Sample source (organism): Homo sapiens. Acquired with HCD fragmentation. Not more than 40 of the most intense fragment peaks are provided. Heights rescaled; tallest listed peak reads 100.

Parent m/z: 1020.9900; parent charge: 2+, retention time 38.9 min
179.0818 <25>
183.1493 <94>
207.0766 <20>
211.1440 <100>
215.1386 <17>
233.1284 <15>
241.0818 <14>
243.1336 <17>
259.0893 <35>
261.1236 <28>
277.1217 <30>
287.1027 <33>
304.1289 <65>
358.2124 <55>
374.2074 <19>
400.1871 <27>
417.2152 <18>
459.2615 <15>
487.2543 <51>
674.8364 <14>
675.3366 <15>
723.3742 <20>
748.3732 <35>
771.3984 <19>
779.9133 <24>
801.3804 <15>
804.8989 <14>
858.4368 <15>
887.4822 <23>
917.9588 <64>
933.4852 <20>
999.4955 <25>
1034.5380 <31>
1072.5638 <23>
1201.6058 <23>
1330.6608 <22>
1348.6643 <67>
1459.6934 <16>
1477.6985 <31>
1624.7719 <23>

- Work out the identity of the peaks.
  * 748.3732 = y6
* 933.4852 = y8 +GK
* 1034.5380 = y9 +T
* 1348.6643 = y12 +GQE
* 674.8364 = y12^2
* 1477.6985 = y13 +E
* 1624.7719 = y14 +F
* 917.9588 = y16^2 +PL
* 207.0766 = b1 +[Carbamyl]-Y
* 304.1289 = b2 +P
* 417.2152 = b3 +L
* 259.0893 = y2-H2O
* 1330.6608 = y12-H2O
* 1459.6934 = y13-H2O
* 179.0818 = a1
* 358.2124 = int(PLF)
* 487.2543 = int(PLFE)
* 675.3366 = y12^2 isotope

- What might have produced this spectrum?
  [Carbamyl]-YPLFEGQETGKKETIEE (99%)

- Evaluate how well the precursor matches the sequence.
  The theoretical m/z is 1020.9917, which gives an error of -1.6 ppm.

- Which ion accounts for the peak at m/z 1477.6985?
  m/z 1477.6985, ion y13, the last 13 residues (EGQETGKKETIEE), charge 1+.